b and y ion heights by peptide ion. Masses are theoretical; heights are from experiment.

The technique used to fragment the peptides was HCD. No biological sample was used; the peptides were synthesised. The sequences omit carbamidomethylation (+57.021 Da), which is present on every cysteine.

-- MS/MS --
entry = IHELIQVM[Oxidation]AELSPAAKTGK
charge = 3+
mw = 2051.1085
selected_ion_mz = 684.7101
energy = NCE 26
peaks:
147.113|310 y1
204.134|55 y2
251.150|639 b2
305.182|84 y3
336.706|415 y7++
367.713|86 b6++
380.193|97 b3
417.248|136 b7++
490.765|503 b8++
493.277|161 b4
501.285|87 y10++
526.284|253 b9++
536.803|83 y11++
590.805|430 b10++
606.361|203 b5
610.321|203 y12++
647.347|565 b11++
659.855|169 y13++
672.404|1000 y7
690.863|94 b12++
734.420|283 b6
759.436|689 y8
833.488|386 b7
836.969|103 y16++
872.520|333 y9
901.490|622 y17++
980.523|382 b8
1001.563|153 y10
1072.600|255 y11
1180.603|170 b10

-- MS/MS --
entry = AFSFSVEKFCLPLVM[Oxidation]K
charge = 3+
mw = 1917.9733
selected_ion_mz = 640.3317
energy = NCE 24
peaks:
147.113|13 y1
219.113|313 b2
294.148|43 y2
302.180|89 y5++
306.145|132 b3
358.722|8 y6++
393.217|23 y3
438.738|7 y7++
448.729|4 b8++
453.213|11 b4
506.301|7 y4
512.272|11 y8++
540.245|9 b5
576.319|35 y9++
602.279|15 b10++
603.353|270 y5
639.314|7 b6
640.841|133 y10++
658.821|6 b11++
690.375|113 y11++
716.438|47 y6
733.891|417 y12++
768.356|6 b7
807.425|264 y13++
850.941|1000 y14++
876.468|34 y7
896.451|9 b8
924.475|29 y15++
1023.537|31 y8
1043.520|8 b9
1151.632|7 y9
1203.550|14 b10
1280.674|4 y10
1316.634|10 b11

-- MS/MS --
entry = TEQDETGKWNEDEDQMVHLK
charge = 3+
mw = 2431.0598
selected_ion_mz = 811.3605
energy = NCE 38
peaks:
147.113|314 y1
231.098|736 b2
260.197|333 y2
359.156|38 b3
378.215|31 y6++
397.256|1000 y3
474.183|104 b4
496.324|243 y4
627.365|185 y5
755.423|202 y6
864.904|38 y14++
870.450|179 y7
915.428|38 y15++
999.493|196 y8
1075.469|34 b9
1114.520|219 y9
1243.562|118 y10
1357.605|150 y11
1543.685|121 y12

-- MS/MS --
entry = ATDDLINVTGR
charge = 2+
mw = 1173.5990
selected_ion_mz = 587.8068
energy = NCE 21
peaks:
173.092|273 b2
175.119|25 y1
232.140|209 y2
288.119|61 b3
333.188|406 y3
386.737|12 y7++
403.146|221 b4
432.257|184 y4
444.251|5 y8++
501.764|61 y9++
516.230|447 b5
546.299|1000 y5
552.288|112 y10++
629.314|267 b6
659.383|837 y6
743.357|52 b7
772.468|164 y7
842.425|113 b8
887.495|150 y8
943.473|55 b9
1000.495|8 b10
1002.521|373 y9
1103.569|6 y10

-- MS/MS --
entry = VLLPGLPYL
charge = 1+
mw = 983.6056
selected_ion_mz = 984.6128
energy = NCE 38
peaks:
132.102|29 y1
213.160|767 b2
295.165|719 y2
326.244|77 b3
392.218|1000 y3
480.318|269 b5
505.302|76 y4
659.376|72 y6

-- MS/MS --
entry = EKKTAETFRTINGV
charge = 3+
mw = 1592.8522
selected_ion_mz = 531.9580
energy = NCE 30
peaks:
118.086|487 y1
175.108|636 y2
289.151|123 y3
596.820|133 b10++
653.362|528 b11++
659.383|126 y6
687.367|99 b6
710.383|738 b12++
738.894|1000 b13++
806.452|166 y7
907.500|120 y8

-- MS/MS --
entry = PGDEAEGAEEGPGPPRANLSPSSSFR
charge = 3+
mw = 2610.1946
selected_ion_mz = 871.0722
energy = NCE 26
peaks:
155.081|134 b2
175.119|175 y1
270.108|406 b3
399.151|390 b4
470.188|217 b5
599.231|246 b6
708.373|169 y13++
727.289|124 b8
785.410|238 y15++
809.361|135 b17++
813.921|626 y16++
878.442|409 y17++
942.964|581 y18++
966.440|120 b20++
978.482|159 y19++
1006.993|1000 y20++
1071.514|758 y21++
1107.033|433 y22++
1171.554|122 y23++
1229.068|196 y24++
1257.578|506 y25++

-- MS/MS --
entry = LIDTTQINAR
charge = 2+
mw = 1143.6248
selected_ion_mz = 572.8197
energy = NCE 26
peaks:
175.119|17 y1
227.175|398 b2
246.156|14 y2
342.202|85 b3
351.698|9 y6++
360.199|78 y3
402.222|10 y7++
443.250|40 b4
473.283|97 y4
516.278|43 y9++
601.342|153 y5
672.356|19 b6
702.389|156 y6
785.440|18 b7
803.437|186 y7
918.464|1000 y8
1031.548|55 y9

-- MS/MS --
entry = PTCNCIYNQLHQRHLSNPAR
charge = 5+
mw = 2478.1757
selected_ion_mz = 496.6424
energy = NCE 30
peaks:
175.119|37 y1
199.108|14 b2
246.156|5 y2
343.209|18 y3
359.138|25 b3
397.717|10 y7++
405.887|10 y10+++
443.581|14 y11+++
457.252|16 y4
473.181|84 b4
475.768|26 y8++
486.268|34 y12+++
524.282|253 y13+++
539.797|87 y9++
544.284|60 y5
578.636|1000 y14+++
608.326|171 y10++
616.331|113 y15+++
633.212|155 b5
657.368|26 y6
664.868|115 y11++
669.674|11 y16+++
728.898|78 y12++
746.296|9 b6
785.919|63 y13++
794.427|20 y7
867.451|21 y14++

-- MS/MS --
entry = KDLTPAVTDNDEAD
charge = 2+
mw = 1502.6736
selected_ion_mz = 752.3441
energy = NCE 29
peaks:
134.045|270 y1
205.082|584 y2
244.129|213 b2
334.124|45 y3
357.213|175 b3
363.213|19 b7++
413.737|28 b8++
449.151|25 y4
458.261|897 b4
471.251|10 b9++
528.272|13 b10++
555.314|26 b5
585.786|151 b11++
626.351|251 b6
650.307|85 b12++
685.825|29 b13++
725.419|1000 b7
779.269|143 y7
826.467|156 b8
878.337|32 y8
941.494|116 b9
949.375|8 y9
1046.427|254 y10
1055.537|81 b10
1147.475|18 y11
1170.564|218 b11
1299.606|126 b12